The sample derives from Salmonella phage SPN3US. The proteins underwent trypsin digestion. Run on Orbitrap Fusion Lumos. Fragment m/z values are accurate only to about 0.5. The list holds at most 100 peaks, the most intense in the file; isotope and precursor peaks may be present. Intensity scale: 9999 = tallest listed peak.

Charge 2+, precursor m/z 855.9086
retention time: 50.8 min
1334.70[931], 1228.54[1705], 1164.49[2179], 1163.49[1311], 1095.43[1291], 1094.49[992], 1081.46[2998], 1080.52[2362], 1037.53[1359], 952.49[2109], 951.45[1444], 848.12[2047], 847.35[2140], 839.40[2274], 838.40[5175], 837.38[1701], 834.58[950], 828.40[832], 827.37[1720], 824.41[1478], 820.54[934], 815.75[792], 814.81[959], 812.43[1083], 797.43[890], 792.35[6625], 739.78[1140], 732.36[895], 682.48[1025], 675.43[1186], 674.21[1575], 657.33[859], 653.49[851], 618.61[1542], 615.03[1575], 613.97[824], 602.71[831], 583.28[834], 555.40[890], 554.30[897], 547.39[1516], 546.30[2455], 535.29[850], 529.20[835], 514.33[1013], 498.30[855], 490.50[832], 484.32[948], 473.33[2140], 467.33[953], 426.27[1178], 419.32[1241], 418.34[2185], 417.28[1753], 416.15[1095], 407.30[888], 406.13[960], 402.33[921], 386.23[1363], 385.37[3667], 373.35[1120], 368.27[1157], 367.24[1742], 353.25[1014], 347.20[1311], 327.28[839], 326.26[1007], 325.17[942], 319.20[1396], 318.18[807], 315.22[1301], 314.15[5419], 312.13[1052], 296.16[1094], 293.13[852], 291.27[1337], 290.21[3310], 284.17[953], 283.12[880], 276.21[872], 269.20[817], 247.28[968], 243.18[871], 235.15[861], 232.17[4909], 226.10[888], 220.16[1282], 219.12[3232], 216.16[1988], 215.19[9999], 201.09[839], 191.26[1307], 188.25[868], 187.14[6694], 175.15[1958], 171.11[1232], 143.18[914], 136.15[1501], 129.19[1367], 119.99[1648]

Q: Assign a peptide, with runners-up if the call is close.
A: TLVAVM(+15.99)ENYQQADGR
How sure: 99%

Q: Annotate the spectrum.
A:
| m/z | ion |
|---|---|
| 136.15 | Imm-Y |
| 175.15 | y1 |
| 187.14 | a2 |
| 215.19 | b2 |
| 232.17 | y2 |
| 296.16 | b3-H2O |
| 314.15 | b3 |
| 347.20 | y3 |
| 367.24 | b4-H2O |
| 385.37 | b4 |
| 386.23 | b4+i |
| 418.34 | y4 |
| 484.32 | b5 |
| 546.30 | y5 |
| 657.33 | y6-NH3 |
| 837.38 | y7 |
| 951.45 | y8 |
| 1037.53 | b9 |
| 1080.52 | y9 |

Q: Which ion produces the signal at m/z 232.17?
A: m/z 232.17 corresponds to y2, i.e. the last 2 residues (GR), charge 1+.

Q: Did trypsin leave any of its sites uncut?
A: None were missed.

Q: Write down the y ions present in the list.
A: y1, y2, y3, y4, y5, y7, y8 and y9.